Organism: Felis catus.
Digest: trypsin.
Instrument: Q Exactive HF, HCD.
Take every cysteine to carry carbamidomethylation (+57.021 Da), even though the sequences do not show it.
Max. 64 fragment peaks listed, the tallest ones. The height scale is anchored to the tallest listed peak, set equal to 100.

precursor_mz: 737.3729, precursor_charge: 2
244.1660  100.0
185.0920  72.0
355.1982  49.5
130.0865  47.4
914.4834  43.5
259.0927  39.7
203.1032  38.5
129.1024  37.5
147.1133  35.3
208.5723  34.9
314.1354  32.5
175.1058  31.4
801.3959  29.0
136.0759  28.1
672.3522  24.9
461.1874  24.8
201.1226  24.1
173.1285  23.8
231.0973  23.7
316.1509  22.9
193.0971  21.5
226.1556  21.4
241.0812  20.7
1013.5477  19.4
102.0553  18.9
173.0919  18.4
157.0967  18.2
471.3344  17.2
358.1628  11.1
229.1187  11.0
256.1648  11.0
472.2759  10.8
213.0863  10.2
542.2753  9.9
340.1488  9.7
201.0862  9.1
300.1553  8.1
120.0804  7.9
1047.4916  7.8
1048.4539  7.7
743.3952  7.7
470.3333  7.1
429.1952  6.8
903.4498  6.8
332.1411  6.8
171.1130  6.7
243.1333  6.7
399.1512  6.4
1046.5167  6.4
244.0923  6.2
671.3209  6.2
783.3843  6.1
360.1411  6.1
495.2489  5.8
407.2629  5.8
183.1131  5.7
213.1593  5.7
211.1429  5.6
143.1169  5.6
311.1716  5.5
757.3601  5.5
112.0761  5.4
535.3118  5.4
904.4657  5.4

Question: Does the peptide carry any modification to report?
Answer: Negative.

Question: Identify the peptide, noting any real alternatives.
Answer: TTEEVLEAEVEPK
Probability correct: 0.99

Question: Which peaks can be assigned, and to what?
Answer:
- y1, 147.1133
- y2, 244.1660
- y4, 472.2759
- y6, 672.3522
- y7, 801.3959
- y8, 914.4834
- y9, 1013.5477
- b2, 203.1032
- b3, 332.1411
- b4, 461.1874
- y1-H2O, 129.1024
- y1-NH3, 130.0865
- y2-H2O, 226.1556
- y3-H2O, 355.1982
- y7-H2O, 783.3843
- b2-H2O, 185.0920
- b3-H2O, 314.1354
- a2, 175.1058
- internal-EA-CO, 173.0919
- internal-EA, 201.0862
- internal-EV-CO, 201.1226
- internal-TE-H2O, 213.0863
- internal-VL, 213.1593
- internal-EV, 229.1187
- internal-TE, 231.0973
- internal-EE-H2O, 241.0812
- internal-LE, 243.1333
- internal-EE, 259.0927
- internal-AEV, 300.1553
- internal-EEV-H2O, 340.1488
- internal-EEV, 358.1628
- internal-TEE, 360.1411
- internal-EAEV, 429.1952
- imm. E, 102.0553

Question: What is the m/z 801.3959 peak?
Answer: The peak at m/z 801.3959 belongs to y7, i.e. the last 7 residues (EAEVEPK), charge 1+.

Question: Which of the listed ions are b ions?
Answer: b2, b3 and b4.

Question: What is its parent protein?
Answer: Eukaryotic translation initiation factor 4 gamma 3 (EIF4G3, A0ABI8ALN3), residues 727 to 739.